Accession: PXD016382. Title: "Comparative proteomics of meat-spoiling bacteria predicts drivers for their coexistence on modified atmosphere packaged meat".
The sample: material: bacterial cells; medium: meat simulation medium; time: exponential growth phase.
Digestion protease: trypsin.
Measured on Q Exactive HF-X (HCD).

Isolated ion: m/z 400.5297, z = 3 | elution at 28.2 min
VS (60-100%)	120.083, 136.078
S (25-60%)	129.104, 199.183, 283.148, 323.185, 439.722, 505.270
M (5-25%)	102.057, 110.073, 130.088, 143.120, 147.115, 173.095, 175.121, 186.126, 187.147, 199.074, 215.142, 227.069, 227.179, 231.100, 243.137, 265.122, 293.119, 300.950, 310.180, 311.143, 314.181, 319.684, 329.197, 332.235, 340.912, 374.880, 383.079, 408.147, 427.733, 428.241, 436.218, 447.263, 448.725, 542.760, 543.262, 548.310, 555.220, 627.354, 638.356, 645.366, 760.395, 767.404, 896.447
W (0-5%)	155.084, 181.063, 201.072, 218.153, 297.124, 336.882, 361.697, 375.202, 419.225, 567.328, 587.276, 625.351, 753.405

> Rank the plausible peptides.
- FYEDPTDGKK [very strong, 99%]

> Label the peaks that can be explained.
147.115 is y1, 332.235 is y3, 447.263 is y4, 548.310 is y5, 645.366 is y6, 323.185 is y6++, 760.395 is y7, 311.143 is b2, 555.220 is b4, 129.104 is y1-H2O, 130.088 is y1-NH3, 627.354 is y6-H2O, 314.181 is y6-H2O++, 436.218 is y8-H2O++, 283.148 is a2, 186.126 is GK internal, 265.122 is YE-CO internal, 293.119 is YE internal, 408.147 is YED internal, 102.057 is imm. E, 120.083 is imm. F, 136.078 is imm. Y